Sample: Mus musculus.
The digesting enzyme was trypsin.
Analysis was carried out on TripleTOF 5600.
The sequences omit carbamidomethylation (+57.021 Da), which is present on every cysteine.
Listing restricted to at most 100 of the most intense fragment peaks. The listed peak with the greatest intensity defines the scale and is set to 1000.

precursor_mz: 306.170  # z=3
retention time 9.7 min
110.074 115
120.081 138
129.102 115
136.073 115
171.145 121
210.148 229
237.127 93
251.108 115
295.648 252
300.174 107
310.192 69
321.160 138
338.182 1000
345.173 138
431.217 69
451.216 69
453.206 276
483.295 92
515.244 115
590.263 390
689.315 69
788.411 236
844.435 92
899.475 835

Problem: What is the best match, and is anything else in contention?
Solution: KVVHDYR
Probability: 99%

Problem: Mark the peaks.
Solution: 110.074 H immonium, 136.073 Y immonium, 321.160 y_2-17, 338.182 y_2, 345.173 y_5^2+, 453.206 y_3, 590.263 y_4, 788.411 y_6

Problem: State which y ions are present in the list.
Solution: y2, y3, y4, y5 and y6.

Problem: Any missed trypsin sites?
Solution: Count: 1. Location: after K1.

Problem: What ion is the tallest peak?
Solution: The signal at m/z 338.182 is annotated y_2: the last 2 residues (YR), charge 1+.

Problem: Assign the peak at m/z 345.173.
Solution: m/z 345.173 is assigned as y_5^2+, that is, the last 5 residues (VHDYR), charge 2+.